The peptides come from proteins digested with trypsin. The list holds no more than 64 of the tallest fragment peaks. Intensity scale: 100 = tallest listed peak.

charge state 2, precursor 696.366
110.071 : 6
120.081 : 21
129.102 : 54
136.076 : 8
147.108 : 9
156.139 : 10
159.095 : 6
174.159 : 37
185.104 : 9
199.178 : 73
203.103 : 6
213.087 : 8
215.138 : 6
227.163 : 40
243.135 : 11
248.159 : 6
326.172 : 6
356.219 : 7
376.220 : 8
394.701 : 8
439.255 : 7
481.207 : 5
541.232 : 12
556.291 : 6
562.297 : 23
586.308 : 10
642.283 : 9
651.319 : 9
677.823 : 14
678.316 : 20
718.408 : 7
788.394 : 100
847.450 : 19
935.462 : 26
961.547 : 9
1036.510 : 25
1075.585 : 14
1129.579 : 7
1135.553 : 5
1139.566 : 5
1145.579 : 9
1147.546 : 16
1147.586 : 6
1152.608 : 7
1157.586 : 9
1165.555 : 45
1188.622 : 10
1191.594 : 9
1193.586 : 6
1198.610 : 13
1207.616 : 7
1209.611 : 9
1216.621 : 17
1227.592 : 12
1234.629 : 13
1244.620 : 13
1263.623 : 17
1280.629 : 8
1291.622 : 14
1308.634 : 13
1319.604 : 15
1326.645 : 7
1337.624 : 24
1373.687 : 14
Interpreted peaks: 248.159 = y2 +TK | 376.220 = y3 +Q | 562.297 = y4 +W | 788.394 = y6 +PE | 394.701 = y6 2+ | 935.462 = y7 +F | 1036.510 = y8 +T | 1165.555 = y9 +E | 356.219 = b3 +IIE | 129.102 = y1-H2O | 1147.546 = y9-H2O | 439.255 = b4-H2O | 1227.592 = b10-H2O | 199.178 = a2 | 120.081 = immonium F | 159.095 = immonium W
Best match: IIETFPEWQTK
Estimated confidence: 99%
Mods: none; Chemical formula: C66H98N14O19; Matched intensity: 44%; Bonds covered: 7 of 10; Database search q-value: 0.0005; Measured neutral mass: 1390.717 Da; Specificity: one end was not made by the enzyme